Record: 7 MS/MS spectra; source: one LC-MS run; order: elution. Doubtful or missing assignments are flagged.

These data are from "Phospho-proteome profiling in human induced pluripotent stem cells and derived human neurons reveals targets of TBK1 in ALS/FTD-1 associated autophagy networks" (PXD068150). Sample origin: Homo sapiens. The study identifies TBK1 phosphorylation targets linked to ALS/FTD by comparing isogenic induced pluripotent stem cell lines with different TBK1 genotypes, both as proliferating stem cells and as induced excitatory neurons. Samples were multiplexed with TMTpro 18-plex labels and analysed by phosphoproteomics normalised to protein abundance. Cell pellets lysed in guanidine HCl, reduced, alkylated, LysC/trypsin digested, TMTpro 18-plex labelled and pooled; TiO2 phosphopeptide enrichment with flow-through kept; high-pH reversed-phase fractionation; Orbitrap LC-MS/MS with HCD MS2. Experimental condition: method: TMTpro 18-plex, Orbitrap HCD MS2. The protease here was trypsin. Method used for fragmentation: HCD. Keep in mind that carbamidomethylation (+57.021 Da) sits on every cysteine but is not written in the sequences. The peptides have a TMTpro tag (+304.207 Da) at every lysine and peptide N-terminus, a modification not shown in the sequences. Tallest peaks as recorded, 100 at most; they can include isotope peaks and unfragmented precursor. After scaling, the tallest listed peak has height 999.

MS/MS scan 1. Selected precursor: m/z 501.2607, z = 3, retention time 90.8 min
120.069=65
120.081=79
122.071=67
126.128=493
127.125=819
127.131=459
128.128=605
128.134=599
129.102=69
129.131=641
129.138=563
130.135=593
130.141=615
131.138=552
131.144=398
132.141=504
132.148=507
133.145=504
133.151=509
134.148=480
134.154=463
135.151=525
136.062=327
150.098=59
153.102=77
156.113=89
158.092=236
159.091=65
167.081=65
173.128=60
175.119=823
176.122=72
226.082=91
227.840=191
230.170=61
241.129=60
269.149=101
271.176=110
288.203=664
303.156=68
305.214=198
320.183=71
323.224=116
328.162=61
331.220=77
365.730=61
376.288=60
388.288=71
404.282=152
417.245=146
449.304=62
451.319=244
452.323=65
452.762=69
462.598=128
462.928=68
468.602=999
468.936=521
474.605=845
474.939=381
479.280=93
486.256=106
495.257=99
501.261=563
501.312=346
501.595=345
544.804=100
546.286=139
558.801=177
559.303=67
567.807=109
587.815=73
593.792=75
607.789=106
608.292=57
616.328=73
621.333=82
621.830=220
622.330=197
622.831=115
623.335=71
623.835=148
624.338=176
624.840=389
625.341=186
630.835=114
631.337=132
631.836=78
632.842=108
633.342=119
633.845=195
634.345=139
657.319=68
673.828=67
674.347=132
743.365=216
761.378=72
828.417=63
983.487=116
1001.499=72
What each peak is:
- 175.119: y1 +R
- 288.203: y2 +L
- 417.245: y3 +E
- 546.286: y4 +E
- 674.347: y5 +Q
- 404.282: b1 +V
- 331.220: b3^2 +TR
- 607.789: b7^2
- 158.092: y1-NH3
- 271.176: y2-NH3
- 657.319: y5-NH3
- 743.365: y6-H3PO4
- 365.730: b4-H3PO4^2
- 558.801: b7-H3PO4^2
- 376.288: a1
- 468.602: precursor-H3PO4^3
- 495.257: precursor-H2O^3
- 501.261: precursor^3
- 305.214: whole tag
- 126.128: tag reporter
- 127.125: tag reporter
- 127.131: tag reporter
- 128.128: tag reporter
- 128.134: tag reporter
- 129.131: tag reporter
- 129.138: tag reporter
- 130.135: tag reporter
- 130.141: tag reporter
- 131.138: tag reporter
- 131.144: tag reporter
- 132.141: tag reporter
- 132.148: tag reporter
- 133.145: tag reporter
- 133.151: tag reporter
- 134.148: tag reporter
- 134.154: tag reporter
- 135.151: tag reporter
- 176.122: y1+i
- 468.936: precursor-H3PO4^3+i
- 501.595: precursor^3+i
- 559.303: b7-H3PO4^2+i
- 608.292: b7^2+i
Shortlist:
1. VTRS[+79.9663]QEELR (98%)
Intensity explained: 68%
Protein's organism: Homo sapiens

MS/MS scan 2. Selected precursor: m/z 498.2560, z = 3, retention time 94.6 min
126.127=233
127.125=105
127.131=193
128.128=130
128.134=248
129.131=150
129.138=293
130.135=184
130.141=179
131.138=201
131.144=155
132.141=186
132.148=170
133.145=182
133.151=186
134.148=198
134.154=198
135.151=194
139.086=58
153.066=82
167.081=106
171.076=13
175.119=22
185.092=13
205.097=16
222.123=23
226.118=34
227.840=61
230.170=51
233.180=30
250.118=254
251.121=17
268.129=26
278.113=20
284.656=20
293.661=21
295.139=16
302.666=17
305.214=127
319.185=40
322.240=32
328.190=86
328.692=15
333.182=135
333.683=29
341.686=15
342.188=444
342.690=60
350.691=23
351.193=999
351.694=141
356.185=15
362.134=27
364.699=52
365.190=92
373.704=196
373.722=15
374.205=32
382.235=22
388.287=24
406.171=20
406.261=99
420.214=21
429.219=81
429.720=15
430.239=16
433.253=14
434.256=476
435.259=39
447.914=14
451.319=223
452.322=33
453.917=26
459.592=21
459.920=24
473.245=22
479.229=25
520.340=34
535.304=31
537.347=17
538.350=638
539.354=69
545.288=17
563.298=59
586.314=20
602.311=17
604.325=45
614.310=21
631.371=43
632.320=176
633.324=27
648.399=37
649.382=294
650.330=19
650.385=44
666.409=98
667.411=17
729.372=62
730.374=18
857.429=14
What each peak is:
- 451.319: y1 +K
- 538.350: y2 +S
- 666.409: y3 +Q
- 382.235: y4^2 +P
- 434.256: b1 +E
- 563.298: b2 +E
- 520.340: y2-H2O
- 648.399: y3-H2O
- 649.382: y3-NH3
- 373.722: y4-NH3^2
- 545.288: b2-H2O
- 632.320: b3-H3PO4
- 729.372: b4-H3PO4
- 857.429: b5-H3PO4
- 406.261: a1
- 535.304: a2
- 305.214: whole tag
- 126.127: tag reporter
- 127.125: tag reporter
- 127.131: tag reporter
- 128.128: tag reporter
- 128.134: tag reporter
- 129.131: tag reporter
- 129.138: tag reporter
- 130.135: tag reporter
- 130.141: tag reporter
- 131.138: tag reporter
- 131.144: tag reporter
- 132.141: tag reporter
- 132.148: tag reporter
- 133.145: tag reporter
- 133.151: tag reporter
- 134.148: tag reporter
- 134.154: tag reporter
- 135.151: tag reporter
- 435.259: b1+i
- 452.322: y1+i
- 539.354: y2+i
- 633.324: b3-H3PO4+i
- 650.385: y3-NH3+i
- 667.411: y3+i
- 730.374: b4-H3PO4+i
Shortlist:
1. EES[+79.9663]PQSK (99%)
Intensity explained: 61%
Protein's organism: Homo sapiens

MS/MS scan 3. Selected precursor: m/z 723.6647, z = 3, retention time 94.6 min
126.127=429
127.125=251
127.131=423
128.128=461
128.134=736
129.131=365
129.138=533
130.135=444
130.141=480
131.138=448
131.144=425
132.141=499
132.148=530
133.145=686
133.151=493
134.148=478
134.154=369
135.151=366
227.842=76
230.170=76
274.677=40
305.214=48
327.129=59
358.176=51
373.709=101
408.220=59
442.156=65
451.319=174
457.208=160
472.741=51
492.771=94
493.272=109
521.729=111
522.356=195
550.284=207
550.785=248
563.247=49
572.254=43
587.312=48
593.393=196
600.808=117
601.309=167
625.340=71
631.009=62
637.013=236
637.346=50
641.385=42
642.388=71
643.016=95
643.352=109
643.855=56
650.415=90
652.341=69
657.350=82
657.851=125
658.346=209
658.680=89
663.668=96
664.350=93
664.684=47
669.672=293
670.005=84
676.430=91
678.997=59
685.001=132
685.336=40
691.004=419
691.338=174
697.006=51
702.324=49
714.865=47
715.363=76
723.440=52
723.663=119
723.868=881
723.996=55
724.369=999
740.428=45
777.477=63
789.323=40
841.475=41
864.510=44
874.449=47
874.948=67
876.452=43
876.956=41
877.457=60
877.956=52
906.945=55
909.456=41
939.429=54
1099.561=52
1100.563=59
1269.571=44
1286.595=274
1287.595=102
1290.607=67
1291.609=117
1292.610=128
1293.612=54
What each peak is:
- 451.319: y1 +K
- 522.356: y2 +A
- 593.393: y3 +A
- 740.428: y4 +M[+15.9949]
- 841.475: y5 +T
- 274.677: b2^2 +SR
- 358.176: b3^2 +S[+79.9663]
- 676.430: y4-CH4SO
- 777.477: y5-CH4SO
- 864.510: y6-CH4SO
- 373.709: b4-H3PO4^2
- 457.208: b5-H3PO4^2
- 521.729: b6-H3PO4^2
- 572.254: b7-H3PO4^2
- 691.004: precursor-H3PO4^3
- 723.663: precursor^3
- 305.214: whole tag
- 126.127: tag reporter
- 127.125: tag reporter
- 127.131: tag reporter
- 128.128: tag reporter
- 128.134: tag reporter
- 129.131: tag reporter
- 129.138: tag reporter
- 130.135: tag reporter
- 130.141: tag reporter
- 131.138: tag reporter
- 131.144: tag reporter
- 132.141: tag reporter
- 132.148: tag reporter
- 133.145: tag reporter
- 133.151: tag reporter
- 134.148: tag reporter
- 134.154: tag reporter
- 135.151: tag reporter
- 691.338: precursor-H3PO4^3+i
- 723.996: precursor^3+i
Shortlist:
1. SRS[+79.9663]ES[+79.9663]ETSTM[+15.9949]AAK (80%)
2. S[+79.9663]RSES[+79.9663]ETSTM[+15.9949]AAK (15%)
The peaks do not settle the modification site.
Protein's organism: Homo sapiens

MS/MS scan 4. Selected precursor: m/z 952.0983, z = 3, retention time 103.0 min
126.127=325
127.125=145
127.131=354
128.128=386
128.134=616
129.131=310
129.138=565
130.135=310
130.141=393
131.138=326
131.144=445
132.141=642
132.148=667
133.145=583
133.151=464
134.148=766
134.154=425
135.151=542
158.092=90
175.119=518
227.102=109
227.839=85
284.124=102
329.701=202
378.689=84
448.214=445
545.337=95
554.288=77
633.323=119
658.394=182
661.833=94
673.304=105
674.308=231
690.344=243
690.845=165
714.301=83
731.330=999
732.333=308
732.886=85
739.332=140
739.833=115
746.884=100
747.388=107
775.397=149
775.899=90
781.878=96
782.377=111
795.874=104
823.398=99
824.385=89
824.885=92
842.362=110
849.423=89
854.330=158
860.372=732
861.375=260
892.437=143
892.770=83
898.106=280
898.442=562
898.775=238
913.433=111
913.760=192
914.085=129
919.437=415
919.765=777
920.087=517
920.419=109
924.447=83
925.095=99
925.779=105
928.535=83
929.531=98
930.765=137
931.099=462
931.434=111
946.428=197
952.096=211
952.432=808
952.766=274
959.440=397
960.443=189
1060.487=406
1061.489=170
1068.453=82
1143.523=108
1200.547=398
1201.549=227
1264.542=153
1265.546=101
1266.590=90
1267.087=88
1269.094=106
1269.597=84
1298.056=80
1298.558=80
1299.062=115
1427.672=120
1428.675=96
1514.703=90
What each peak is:
- 175.119: y1 +R
- 448.214: y4 +GSE
- 674.308: y6 +PE
- 731.330: y7 +G
- 860.372: y8 +E
- 959.440: y9 +V
- 1060.487: y10 +T
- 1264.542: y12 +GM[+15.9949]
- 378.689: b3^2 +RNT[+79.9663]
- 739.332: b12^2
- 795.874: b13^2 +L
- 824.385: b14^2 +G
- 158.092: y1-NH3
- 714.301: y7-NH3
- 842.362: y8-H2O
- 1143.523: y11-CH4SO
- 1200.547: y12-CH4SO
- 1427.672: y15-CH4SO
- 1514.703: y16-CH4SO
- 658.394: b3-H3PO4
- 329.701: b3-H3PO4^2
- 554.288: b8-H3PO4^2
- 633.323: b10-H3PO4^2
- 673.304: b10-H2O^2
- 661.833: b11-H3PO4^2
- 690.344: b12-H3PO4^2
- 746.884: b13-H3PO4^2
- 775.397: b14-H3PO4^2
- 919.437: precursor-H3PO4^3
- 930.765: precursor-CH4SO^3
- 946.428: precursor-NH3^3
- 952.096: precursor^3
- 227.102: internal PE
- 284.124: internal EGP
- 126.127: tag reporter
- 127.125: tag reporter
- 127.131: tag reporter
- 128.128: tag reporter
- 128.134: tag reporter
- 129.131: tag reporter
- 129.138: tag reporter
- 130.135: tag reporter
- 130.141: tag reporter
- 131.138: tag reporter
- 131.144: tag reporter
- 132.141: tag reporter
- 132.148: tag reporter
- 133.145: tag reporter
- 133.151: tag reporter
- 134.148: tag reporter
- 134.154: tag reporter
- 135.151: tag reporter
- 690.845: b12-H3PO4^2+i
- 732.333: y7+i
- 739.833: b12^2+i
- 747.388: b13-H3PO4^2+i
- 775.899: b14-H3PO4^2+i
- 824.885: b14^2+i
- 861.375: y8+i
- 919.765: precursor-H3PO4^3+i
- 960.443: y9+i
- 1061.489: y10+i
- 1201.549: y12-CH4SO+i
- 1265.546: y12+i
- 1428.675: y15-CH4SO+i
Shortlist:
1. RNT[+79.9663]STSSSASGGLGM[+15.9949]TVEGPEGSER (95%)
Intensity explained: 76%
Protein's organism: Homo sapiens

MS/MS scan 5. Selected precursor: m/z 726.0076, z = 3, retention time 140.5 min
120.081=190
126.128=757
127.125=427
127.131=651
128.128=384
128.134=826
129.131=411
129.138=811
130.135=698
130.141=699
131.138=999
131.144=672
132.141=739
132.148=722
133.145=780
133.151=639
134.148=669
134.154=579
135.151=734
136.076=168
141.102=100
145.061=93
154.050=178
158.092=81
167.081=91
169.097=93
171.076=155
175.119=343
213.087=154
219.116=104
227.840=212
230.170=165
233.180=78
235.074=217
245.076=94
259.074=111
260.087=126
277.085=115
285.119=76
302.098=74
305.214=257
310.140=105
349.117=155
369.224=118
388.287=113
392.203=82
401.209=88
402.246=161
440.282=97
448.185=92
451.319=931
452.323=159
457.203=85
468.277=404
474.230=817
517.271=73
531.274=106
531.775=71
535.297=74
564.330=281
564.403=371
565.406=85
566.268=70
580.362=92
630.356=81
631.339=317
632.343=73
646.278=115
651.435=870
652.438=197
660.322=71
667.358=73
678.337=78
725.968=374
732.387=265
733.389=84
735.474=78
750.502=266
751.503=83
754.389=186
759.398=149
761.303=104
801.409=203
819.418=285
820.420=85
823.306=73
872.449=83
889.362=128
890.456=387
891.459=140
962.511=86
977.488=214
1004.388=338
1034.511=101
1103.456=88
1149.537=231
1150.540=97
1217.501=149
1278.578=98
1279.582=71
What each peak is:
- 175.119: y1 +R
- 402.246: y4 +GIG
- 517.271: y5 +D
- 630.356: y6 +I
- 759.398: y7 +E
- 667.358: b4
- 754.389: b5 +S
- 158.092: y1-NH3
- 305.214: whole tag
- 126.128: tag reporter
- 127.125: tag reporter
- 127.131: tag reporter
- 128.128: tag reporter
- 128.134: tag reporter
- 129.131: tag reporter
- 129.138: tag reporter
- 130.135: tag reporter
- 130.141: tag reporter
- 131.138: tag reporter
- 131.144: tag reporter
- 132.141: tag reporter
- 132.148: tag reporter
- 133.145: tag reporter
- 133.151: tag reporter
- 134.148: tag reporter
- 134.154: tag reporter
- 135.151: tag reporter
Shortlist:
1. TSSSSPANS[+79.9663]DVEIDGIGR (90%)
Intensity explained: 51%
Protein's organism: Homo sapiens

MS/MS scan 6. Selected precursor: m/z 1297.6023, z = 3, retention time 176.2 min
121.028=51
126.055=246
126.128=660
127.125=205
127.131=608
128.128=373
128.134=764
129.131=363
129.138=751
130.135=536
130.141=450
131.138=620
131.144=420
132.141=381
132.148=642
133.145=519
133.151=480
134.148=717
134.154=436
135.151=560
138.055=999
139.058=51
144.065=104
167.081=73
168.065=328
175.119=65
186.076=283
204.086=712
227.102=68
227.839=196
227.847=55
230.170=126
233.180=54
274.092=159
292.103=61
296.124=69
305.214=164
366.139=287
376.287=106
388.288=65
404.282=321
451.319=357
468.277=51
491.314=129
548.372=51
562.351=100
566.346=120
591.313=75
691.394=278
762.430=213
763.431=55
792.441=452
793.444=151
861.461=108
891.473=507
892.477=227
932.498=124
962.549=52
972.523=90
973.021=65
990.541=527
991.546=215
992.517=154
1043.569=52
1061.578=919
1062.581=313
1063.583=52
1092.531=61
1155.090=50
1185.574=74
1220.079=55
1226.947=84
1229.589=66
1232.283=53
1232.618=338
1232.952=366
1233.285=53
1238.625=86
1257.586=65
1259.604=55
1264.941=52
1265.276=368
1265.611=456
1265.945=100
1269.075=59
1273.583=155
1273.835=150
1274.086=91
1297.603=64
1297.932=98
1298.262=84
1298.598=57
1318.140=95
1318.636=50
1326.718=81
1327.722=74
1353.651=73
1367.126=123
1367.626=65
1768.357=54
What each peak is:
- 451.319: y1 +K
- 566.346: y2 +D
- 792.441: y4 +PE
- 404.282: b1 +V
- 491.314: b2 +S
- 562.351: b3 +A
- 691.394: b4 +E
- 762.430: b5 +A
- 891.473: b6 +E
- 990.541: b7 +V
- 1061.578: b8 +A
- 861.461: y5-H3PO4
- 932.498: y6-H3PO4
- 1092.531: y7-H3PO4
- 1229.589: y8-H3PO4
- 972.523: b7-H2O
- 1043.569: b8-H2O
- 1326.718: b11-H3PO4
- 376.287: a1
- 962.549: a7
- 1264.941: precursor-H3PO4^3
- 1297.603: precursor^3
- 305.214: whole tag
- 126.128: tag reporter
- 127.125: tag reporter
- 127.131: tag reporter
- 128.128: tag reporter
- 128.134: tag reporter
- 129.131: tag reporter
- 129.138: tag reporter
- 130.135: tag reporter
- 130.141: tag reporter
- 131.138: tag reporter
- 131.144: tag reporter
- 132.141: tag reporter
- 132.148: tag reporter
- 133.145: tag reporter
- 133.151: tag reporter
- 134.148: tag reporter
- 134.154: tag reporter
- 135.151: tag reporter
- 763.431: b5+i
- 793.444: y4+i
- 892.477: b6+i
- 991.546: b7+i
- 1062.581: b8+i
- 1063.583: b8+2i
- 1297.932: precursor^3+i
- 1298.262: precursor^3+2i
- 1298.598: precursor^3+3i
- 1327.722: b11-H3PO4+i
Shortlist:
1. VSAEAEVAPVS[+79.9663]PEVTQEVVEEHCAS[+79.9663]PEDK (98%)
Intensity explained: 68%
Protein's organism: Homo sapiens

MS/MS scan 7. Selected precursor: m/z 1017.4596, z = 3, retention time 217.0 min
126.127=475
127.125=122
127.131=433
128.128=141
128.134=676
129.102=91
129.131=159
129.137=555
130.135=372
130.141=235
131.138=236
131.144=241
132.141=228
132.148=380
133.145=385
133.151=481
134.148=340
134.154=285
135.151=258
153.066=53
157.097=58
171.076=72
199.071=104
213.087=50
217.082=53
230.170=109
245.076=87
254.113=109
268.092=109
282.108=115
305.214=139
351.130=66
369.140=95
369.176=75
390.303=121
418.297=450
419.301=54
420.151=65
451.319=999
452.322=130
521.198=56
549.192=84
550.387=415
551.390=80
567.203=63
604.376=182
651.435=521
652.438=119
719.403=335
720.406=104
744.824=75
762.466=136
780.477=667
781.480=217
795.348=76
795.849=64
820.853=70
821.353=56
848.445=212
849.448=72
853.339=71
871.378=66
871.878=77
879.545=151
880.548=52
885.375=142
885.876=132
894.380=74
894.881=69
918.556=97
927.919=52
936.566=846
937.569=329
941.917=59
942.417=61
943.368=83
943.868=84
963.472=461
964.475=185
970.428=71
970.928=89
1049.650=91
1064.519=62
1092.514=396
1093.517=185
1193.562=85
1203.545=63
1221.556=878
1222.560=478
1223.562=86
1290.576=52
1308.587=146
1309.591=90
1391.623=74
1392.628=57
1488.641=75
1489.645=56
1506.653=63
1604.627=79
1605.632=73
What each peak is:
- 451.319: y1 +K
- 550.387: y2 +V
- 651.435: y3 +T
- 780.477: y4 +E
- 879.545: y5 +V
- 936.566: y6 +G
- 1049.650: y7 +I
- 418.297: b1 +I
- 604.376: b2 +W
- 719.403: b3 +D
- 848.445: b4 +E
- 963.472: b5 +D
- 1092.514: b6 +E
- 1221.556: b7 +E
- 1308.587: b8 +S
- 1604.627: b10 +T[+79.9663]D
- 762.466: y4-H2O
- 918.556: y6-H2O
- 1203.545: b7-H2O
- 1290.576: b8-H2O
- 1391.623: b9-H3PO4
- 1506.653: b10-H3PO4
- 390.303: a1
- 1064.519: a6
- 1193.562: a7
- 129.102: internal GV-CO
- 157.097: internal GV
- 199.071: internal ES-H2O
- 217.082: internal ES
- 245.076: internal DE
- 305.214: whole tag
- 126.127: tag reporter
- 127.125: tag reporter
- 127.131: tag reporter
- 128.128: tag reporter
- 128.134: tag reporter
- 129.131: tag reporter
- 129.137: tag reporter
- 130.135: tag reporter
- 130.141: tag reporter
- 131.138: tag reporter
- 131.144: tag reporter
- 132.141: tag reporter
- 132.148: tag reporter
- 133.145: tag reporter
- 133.151: tag reporter
- 134.148: tag reporter
- 134.154: tag reporter
- 135.151: tag reporter
- 419.301: b1+i
- 452.322: y1+i
- 551.390: y2+i
- 652.438: y3+i
- 720.406: b3+i
- 781.480: y4+i
- 849.448: b4+i
- 880.548: y5+i
- 937.569: y6+i
- 964.475: b5+i
- 1093.517: b6+i
- 1222.560: b7+i
- 1223.562: b7+2i
- 1309.591: b8+i
- 1392.628: b9-H3PO4+i
- 1605.632: b10+i
Shortlist:
1. IWDEDEEST[+79.9663]DTS[+79.9663]EIGVETVK (60%)
2. IWDEDEESTDT[+79.9663]S[+79.9663]EIGVETVK (20%)
3. IWDEDEEST[+79.9663]DT[+79.9663]SEIGVETVK (10%)
4. IWDEDEES[+79.9663]TDTS[+79.9663]EIGVETVK (5%)
The peaks do not settle the modification site.
Protein's organism: Homo sapiens